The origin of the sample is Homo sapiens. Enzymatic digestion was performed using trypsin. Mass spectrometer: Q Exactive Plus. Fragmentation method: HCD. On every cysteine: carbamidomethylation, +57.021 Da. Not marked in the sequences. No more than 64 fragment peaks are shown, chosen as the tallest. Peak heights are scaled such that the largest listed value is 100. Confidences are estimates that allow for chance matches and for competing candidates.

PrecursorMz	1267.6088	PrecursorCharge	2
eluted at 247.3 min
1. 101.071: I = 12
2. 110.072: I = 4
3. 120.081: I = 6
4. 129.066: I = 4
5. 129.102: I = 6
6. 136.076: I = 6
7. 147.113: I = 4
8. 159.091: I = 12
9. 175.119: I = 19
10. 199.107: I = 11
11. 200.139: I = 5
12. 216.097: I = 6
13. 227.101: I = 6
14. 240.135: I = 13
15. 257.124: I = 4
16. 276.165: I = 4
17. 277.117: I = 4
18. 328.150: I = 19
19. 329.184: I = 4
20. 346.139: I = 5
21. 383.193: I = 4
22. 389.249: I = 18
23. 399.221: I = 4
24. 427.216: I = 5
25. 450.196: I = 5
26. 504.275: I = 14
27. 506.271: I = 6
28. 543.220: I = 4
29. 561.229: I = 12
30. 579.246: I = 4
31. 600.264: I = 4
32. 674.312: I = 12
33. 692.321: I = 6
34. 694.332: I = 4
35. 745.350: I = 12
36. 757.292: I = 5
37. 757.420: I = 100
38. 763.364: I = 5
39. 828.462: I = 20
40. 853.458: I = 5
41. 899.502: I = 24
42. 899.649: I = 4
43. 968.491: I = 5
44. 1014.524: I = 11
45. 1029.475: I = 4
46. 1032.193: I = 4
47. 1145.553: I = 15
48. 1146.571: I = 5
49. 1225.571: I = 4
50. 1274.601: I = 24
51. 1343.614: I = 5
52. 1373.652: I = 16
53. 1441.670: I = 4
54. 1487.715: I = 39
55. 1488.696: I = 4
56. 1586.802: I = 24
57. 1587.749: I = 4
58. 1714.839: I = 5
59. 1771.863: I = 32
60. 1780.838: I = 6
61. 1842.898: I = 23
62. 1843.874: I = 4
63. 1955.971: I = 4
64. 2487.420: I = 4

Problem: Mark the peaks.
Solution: 175.119 y1 +R, 276.165 y2 +T, 389.249 y3 +L, 504.275 y4 +D, 757.420 y7 +PGV, 828.462 y8 +A, 899.502 y9 +A, 1014.524 y10 +D, 1145.553 y11 +M, 1274.601 y12 +E, 1373.652 y13 +V, 1487.715 y14 +N, 1586.802 y15 +V, 1714.839 y16 +Q, 1771.863 y17 +G, 1842.898 y18 +A, 1955.971 y19 +L, 277.117 b2 +EF, 579.246 b5 +SSQ, 692.321 b6 +L, 763.364 b7 +A, 346.139 b3-H2O, 561.229 b5-H2O, 674.312 b6-H2O, 745.350 b7-H2O, 129.066 int AG, 216.097 int SQ, 240.135 int AAP, 257.124 int AGQ, 329.184 int SQL, 450.196 int FSSQ, 101.071 imm Q, 120.081 imm F

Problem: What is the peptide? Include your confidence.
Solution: EFSSQLAGQVNVEMDAAPGVDLTR
Chance of being right: 99%

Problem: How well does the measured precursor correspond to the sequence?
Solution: Expected m/z 1267.6132; deviation -3.5 ppm.

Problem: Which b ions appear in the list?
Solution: b2, b5, b6 and b7.

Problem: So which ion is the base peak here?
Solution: The annotation at m/z 757.420 is y7, which stands for the last 7 residues (PGVDLTR), charge 1+.

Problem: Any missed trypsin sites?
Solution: No.